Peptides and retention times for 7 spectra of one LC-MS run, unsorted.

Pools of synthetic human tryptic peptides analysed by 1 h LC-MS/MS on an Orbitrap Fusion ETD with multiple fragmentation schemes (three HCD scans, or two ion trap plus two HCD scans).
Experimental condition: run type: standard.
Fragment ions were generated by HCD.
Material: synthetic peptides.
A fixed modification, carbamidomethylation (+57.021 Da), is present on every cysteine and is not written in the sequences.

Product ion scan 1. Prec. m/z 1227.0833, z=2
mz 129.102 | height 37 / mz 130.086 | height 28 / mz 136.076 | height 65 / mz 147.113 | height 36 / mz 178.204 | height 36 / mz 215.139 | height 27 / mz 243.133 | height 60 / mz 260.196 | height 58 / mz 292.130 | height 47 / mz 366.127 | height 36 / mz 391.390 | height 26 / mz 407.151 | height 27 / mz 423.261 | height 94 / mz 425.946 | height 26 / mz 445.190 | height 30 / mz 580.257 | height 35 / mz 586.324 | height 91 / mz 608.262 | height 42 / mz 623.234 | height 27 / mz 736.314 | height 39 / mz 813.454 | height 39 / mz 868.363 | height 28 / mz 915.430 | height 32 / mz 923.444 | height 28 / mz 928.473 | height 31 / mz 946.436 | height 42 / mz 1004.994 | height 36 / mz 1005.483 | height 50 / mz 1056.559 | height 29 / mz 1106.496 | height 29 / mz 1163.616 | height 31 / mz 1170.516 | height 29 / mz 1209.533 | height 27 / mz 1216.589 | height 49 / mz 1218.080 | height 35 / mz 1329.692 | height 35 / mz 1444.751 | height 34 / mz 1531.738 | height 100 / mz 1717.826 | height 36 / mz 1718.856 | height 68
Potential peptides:
#1 IESDYQSVSDLCKDQVYYIK - 99%
Assigned peaks: 1531.74 y12, 423.26 y3, 586.32 y4, 136.08 immonium Y, 243.13 b2, 260.20 y2, 1216.59 y9, 292.13 int. YQ, 608.26 b5, 736.31 b6, 813.45 y6, 129.10 y1-18, 147.11 y1, 1717.83 y14, 366.13 int. SDY, 1004.99 y16(2+), 1329.69 y10, 580.26 a5, 1218.08 p-18(2+), 928.47 y7, 445.19 b4, 1056.56 y8, 1170.52 y19(2+), 923.44 y15(2+), 130.09 y1-17, 215.14 a2
RT (min): 38.0

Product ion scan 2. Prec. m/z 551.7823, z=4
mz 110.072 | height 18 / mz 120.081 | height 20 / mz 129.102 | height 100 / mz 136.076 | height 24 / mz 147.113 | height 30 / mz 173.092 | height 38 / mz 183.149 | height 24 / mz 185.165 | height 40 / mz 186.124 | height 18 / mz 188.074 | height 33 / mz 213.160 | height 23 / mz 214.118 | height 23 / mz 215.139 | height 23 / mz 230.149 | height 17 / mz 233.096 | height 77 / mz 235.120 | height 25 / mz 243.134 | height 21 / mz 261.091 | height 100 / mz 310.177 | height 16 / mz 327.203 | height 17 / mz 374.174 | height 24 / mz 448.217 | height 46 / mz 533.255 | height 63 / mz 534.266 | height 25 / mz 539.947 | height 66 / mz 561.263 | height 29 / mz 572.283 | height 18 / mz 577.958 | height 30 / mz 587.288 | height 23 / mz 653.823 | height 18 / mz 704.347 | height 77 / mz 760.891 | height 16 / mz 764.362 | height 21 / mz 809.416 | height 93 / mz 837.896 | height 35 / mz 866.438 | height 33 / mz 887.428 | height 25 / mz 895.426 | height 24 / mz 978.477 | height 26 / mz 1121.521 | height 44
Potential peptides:
#1 MEIVNPITGKPEPHQPSSDK - 99%
Assigned peaks: 261.09 b2, 129.10 y1-18, 809.42 y15(2+), 233.10 a2, 704.35 y13(2+), 539.95 y15(3+), 533.26 y5, 448.22 y8(2+), 1121.52 y10, 185.17 int. IV-28, 866.44 y16(2+), 577.96 y16(3+), 147.11 y1, 561.26 y10(2+), 235.12 int. PH, 374.17 b3, 895.43 y8, 215.14 int. IT, 213.16 int. IV, 214.12 int. VN, 587.29 b5, 243.13 int. EI, 653.82 y12(2+), 186.12 int. GK, 110.07 immonium H, 327.20 int. IVN, 760.89 y14(2+)
RT (min): 30.5

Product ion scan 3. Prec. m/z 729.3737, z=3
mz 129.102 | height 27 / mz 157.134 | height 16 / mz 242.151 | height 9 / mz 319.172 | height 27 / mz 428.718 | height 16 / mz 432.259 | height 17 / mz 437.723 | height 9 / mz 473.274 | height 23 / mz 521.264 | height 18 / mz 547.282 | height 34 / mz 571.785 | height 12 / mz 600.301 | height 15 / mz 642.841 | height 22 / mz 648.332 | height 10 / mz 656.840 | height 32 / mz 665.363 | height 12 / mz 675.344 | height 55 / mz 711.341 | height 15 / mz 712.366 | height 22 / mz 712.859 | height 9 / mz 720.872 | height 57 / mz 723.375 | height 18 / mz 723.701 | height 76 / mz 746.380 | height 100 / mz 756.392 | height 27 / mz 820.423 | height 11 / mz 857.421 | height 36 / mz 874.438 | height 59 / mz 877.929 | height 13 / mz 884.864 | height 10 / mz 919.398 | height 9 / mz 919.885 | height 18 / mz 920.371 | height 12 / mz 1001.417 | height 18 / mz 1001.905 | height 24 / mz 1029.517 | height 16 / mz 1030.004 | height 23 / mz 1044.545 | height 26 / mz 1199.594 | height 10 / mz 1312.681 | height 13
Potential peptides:
#1 KSEKPLENDTGLQAQDISGR - 99%
Assigned peaks: 746.38 y7, 723.70 p-17(3+), 874.44 y8, 720.87 b13(2+), 675.34 y6, 857.42 y16(2+), 547.28 y5, 656.84 b12(2+), 319.17 y3, 756.39 b14(2+), 1044.55 y10, 473.27 b4, 712.37 b13-17(2+), 723.38 p-18(3+), 521.26 b9(2+), 432.26 y4, 428.72 y8-18(2+), 1029.52 y19(2+), 600.30 b11(2+), 877.93 b16(2+), 1312.68 b12, 571.79 b10(2+), 820.42 b15(2+), 1199.59 b11, 648.33 b12-17(2+), 437.72 y8(2+), 242.15 int. LQ
RT (min): 24.8

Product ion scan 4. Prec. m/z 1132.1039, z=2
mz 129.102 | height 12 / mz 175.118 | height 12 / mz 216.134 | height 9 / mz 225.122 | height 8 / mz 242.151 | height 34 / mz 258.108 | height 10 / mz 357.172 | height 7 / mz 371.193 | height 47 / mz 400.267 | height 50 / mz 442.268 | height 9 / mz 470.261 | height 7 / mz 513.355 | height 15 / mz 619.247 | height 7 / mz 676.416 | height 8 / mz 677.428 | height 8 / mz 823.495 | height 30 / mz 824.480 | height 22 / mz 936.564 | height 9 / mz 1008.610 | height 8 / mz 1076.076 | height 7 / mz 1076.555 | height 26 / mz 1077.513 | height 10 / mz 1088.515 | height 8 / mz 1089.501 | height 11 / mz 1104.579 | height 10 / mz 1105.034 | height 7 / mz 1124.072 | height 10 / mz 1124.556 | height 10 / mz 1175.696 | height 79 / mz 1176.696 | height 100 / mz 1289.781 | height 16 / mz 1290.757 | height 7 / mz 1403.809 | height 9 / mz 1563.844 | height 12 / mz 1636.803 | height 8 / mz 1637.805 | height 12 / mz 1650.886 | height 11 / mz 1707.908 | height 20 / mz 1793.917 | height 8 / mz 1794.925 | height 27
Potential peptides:
#1 IQEVSGSCNLPAAIFYLPKR - 99%
Assigned peaks: 1176.70 y10 iso1, 1175.70 y10, 400.27 y3, 371.19 b3, 242.15 b2, 823.50 y6, 513.36 y4, 175.12 y1, 258.11 int. QE, 936.56 y7, 442.27 a4, 676.42 y5, 1088.52 b10, 225.12 b2-17, 1793.92 y16, 470.26 b4
RT (min): 46.2

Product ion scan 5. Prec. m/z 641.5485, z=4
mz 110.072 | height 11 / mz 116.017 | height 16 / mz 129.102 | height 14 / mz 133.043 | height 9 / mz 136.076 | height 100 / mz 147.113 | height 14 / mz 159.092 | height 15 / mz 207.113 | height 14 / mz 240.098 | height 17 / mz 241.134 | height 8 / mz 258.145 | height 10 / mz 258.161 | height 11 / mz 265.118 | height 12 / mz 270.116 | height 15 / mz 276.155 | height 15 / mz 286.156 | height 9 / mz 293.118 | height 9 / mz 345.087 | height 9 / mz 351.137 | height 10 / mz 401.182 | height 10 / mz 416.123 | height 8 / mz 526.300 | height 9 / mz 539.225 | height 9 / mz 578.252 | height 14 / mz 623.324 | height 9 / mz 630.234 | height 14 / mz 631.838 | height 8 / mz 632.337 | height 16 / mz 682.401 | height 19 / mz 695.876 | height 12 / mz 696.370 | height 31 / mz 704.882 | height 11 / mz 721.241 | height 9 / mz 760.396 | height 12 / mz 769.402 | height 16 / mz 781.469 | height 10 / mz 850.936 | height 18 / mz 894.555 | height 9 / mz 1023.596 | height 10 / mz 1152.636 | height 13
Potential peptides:
#1 WVDCCAAYEQQEELVRHIEK - 99%
Assigned peaks: 136.08 immonium Y, 696.37 y11-17(2+), 682.40 y5, 850.94 y13(2+), 769.40 y12(2+), 632.34 y10-17(2+), 276.16 y2, 159.09 immonium W, 129.10 y1-18, 147.11 y1, 1152.64 y9, 760.40 y12-18(2+), 695.88 y11-18(2+), 704.88 y11(2+), 110.07 immonium H, 258.16 a2, 1023.60 y8, 401.18 b3, 781.47 y6, 258.15 y2-18, 894.56 y7, 286.16 b2, 133.04 immonium C(cam), 721.24 b5, 526.30 y4
RT (min): 37.3

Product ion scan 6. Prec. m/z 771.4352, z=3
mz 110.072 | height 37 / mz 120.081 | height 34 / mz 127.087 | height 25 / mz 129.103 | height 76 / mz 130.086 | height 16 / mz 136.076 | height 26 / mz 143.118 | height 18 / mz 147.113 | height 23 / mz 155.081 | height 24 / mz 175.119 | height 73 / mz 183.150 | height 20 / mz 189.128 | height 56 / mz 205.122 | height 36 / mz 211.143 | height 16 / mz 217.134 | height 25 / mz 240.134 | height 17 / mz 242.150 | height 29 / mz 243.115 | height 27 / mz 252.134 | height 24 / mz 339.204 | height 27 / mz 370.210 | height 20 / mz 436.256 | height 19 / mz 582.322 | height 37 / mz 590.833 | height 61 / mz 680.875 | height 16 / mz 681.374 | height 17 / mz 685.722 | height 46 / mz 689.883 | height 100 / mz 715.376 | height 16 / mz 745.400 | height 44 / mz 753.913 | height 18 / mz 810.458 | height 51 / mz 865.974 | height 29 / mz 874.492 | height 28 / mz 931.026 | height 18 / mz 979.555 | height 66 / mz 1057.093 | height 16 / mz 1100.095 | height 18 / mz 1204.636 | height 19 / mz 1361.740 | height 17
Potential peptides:
#1 LSGPPLQLQPTPPLQLRWDR - 99%
Assigned peaks: 689.88 y11(2+), 175.12 y1, 979.56 y16(2+), 590.83 y9(2+), 810.46 y13(2+), 685.72 y17(3+), 745.40 y5, 582.32 y9-17(2+), 865.97 y14-17(2+), 242.15 int. LQ, 874.49 y14(2+), 339.20 int. PLQ, 127.09 int. GP-28, 155.08 int. GP, 252.13 int. GPP, 183.15 int. PL-28, 370.21 int. QLQ, 436.26 int. PPLQ, 931.03 y15(2+), 753.91 y12(2+), 1100.10 y19(2+), 1361.74 y11-17, 681.37 y11-17(2+), 240.13 b3-18, 680.88 y11-18(2+), 211.14 int. PL
RT (min): 48.2

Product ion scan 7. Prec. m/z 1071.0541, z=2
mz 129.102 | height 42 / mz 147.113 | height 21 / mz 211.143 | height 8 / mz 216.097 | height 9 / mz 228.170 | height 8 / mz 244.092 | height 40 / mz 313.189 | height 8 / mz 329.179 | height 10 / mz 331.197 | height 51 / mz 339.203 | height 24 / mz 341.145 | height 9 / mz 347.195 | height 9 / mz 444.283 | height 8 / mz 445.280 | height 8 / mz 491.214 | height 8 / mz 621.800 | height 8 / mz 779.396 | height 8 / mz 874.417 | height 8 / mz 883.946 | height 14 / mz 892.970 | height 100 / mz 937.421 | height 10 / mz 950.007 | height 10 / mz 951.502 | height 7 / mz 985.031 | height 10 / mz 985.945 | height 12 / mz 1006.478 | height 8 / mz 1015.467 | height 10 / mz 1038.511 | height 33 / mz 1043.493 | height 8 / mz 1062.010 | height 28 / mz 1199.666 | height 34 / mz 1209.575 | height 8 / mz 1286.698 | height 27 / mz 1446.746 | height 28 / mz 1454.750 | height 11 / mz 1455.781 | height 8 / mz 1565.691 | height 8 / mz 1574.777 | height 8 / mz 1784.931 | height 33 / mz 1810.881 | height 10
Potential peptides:
#1 GDALPLQCSPTSSQRVLPSK - 99%
Assigned peaks: 892.97 y16(2+), 331.20 y3, 129.10 y1-18, 244.09 b3, 1199.67 y11, 1784.93 y16, 1446.75 y13, 1286.70 y12, 339.20 int. PLQ, 147.11 y1, 1810.88 b17, 985.03 y18(2+), 216.10 a3, 211.14 int. LP, 1574.78 y14, 1209.58 b12-18, 444.28 y4, 779.40 y14-17(2+), 313.19 y3-18
RT (min): 32.3